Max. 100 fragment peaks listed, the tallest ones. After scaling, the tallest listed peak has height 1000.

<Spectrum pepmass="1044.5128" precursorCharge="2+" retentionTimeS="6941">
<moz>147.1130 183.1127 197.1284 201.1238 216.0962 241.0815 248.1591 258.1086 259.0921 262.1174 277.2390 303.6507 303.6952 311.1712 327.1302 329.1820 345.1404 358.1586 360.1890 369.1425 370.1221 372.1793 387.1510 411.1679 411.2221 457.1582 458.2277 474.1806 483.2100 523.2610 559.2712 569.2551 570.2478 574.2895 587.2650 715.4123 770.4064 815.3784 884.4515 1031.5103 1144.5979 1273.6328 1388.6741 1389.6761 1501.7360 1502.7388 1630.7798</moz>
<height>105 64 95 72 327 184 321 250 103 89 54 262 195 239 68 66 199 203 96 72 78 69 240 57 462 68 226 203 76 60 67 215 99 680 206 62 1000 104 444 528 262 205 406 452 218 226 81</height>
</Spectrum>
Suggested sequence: LSQEEIDEIFNPVYYTK
Confidence: 0.99
Molecular formula: C96H142N20O32
Explained intensity: 90%
Protein's organism: Streptococcus mutans
Measured neutral mass: 2087.011 Da
Ion assignments: 147.1130 is y1; 248.1591 is y2; 411.2221 is y3; 574.2895 is y4; 770.4064 is y6; 884.4515 is y7; 1031.5103 is y8; 1144.5979 is y9; 1273.6328 is y10; 1388.6741 is y11; 1501.7360 is y12; 1630.7798 is y13; 201.1238 is b2; 329.1820 is b3; 458.2277 is b4; 587.2650 is b5; 815.3784 is b7; 183.1127 is b2-H2O; 311.1712 is b3-H2O; 569.2551 is b5-H2O; 570.2478 is b5-NH3; 559.2712 is a5; 197.1284 is PV internal; 216.0962 is SQ internal; 241.0815 is EE-H2O internal; 258.1086 is QE internal; 259.0921 is EE internal; 262.1174 is FN internal; 327.1302 is YY internal; 345.1404 is SQE internal; 358.1586 is EID internal; 360.1890 is PVY internal; 369.1425 is QEE-H2O internal; 387.1510 is QEE internal; 474.1806 is SQEE internal; 1389.6761 is y11 isotope; 1502.7388 is y12 isotope

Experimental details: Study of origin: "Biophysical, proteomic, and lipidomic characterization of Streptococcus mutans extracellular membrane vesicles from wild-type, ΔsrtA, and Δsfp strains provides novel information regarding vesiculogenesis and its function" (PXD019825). organism=Streptococcus mutans serotype C. Conditions of this sample: material: cytoplasmic membrane; medium: Terleckyj defined medium; genotype: wild type. Enzyme: trypsin. Acquired on Q Exactive HF.